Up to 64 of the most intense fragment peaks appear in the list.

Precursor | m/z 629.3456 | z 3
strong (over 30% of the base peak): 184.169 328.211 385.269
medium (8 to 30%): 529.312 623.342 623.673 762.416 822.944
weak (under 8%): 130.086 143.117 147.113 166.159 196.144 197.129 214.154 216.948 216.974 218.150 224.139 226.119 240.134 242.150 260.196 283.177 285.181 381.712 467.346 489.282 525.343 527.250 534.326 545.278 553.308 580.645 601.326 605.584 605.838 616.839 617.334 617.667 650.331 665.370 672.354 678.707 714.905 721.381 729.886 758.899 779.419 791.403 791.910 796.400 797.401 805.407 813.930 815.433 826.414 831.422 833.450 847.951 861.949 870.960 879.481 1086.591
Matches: {"QLSEPVERHREPPALK": 0.99}
Modified residues: none | Calculated monoisotopic mass: 1885.0170 Da | Precursor error: -1.1 ppm | Matched intensity: 25% | Bond coverage: 9 of 15 | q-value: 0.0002 | Organism: Mus musculus | Neutral mass: 1885.015 Da
Fragment assignments: {"y1": 147.113, "y2": 260.196, "y5": 525.343, "y12 2+": 714.905, "y13 2+": 779.419, "y14 2+": 822.944, "y15 2+": 879.481, "b2": 242.150, "b10 2+": 616.839, "b12 2+": 729.886, "b14 2+": 813.930, "y1-NH3": 130.086, "y15-NH3 2+": 870.960, "b2-H2O": 224.139, "b11-H2O 2+": 672.354, "b14-NH3 2+": 805.407, "b15-NH3 2+": 861.949, "a2": 214.154, "parent-H2O 3+": 623.342, "parent-NH3 3+": 623.673}

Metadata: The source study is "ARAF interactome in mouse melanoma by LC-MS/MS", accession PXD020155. organism=Mus musculus. Sample details: strain: NRAS-mutated mouse melanoma cells; material: cultured melanoma cells; medium: HAM F-12 with 10% fetal bovine serum; extract: anti-ARAF immunoprecipitation, on-bead tryptic digest. Digested with trypsin. How were the spectra acquired? On Q Exactive HF-X, using HCD.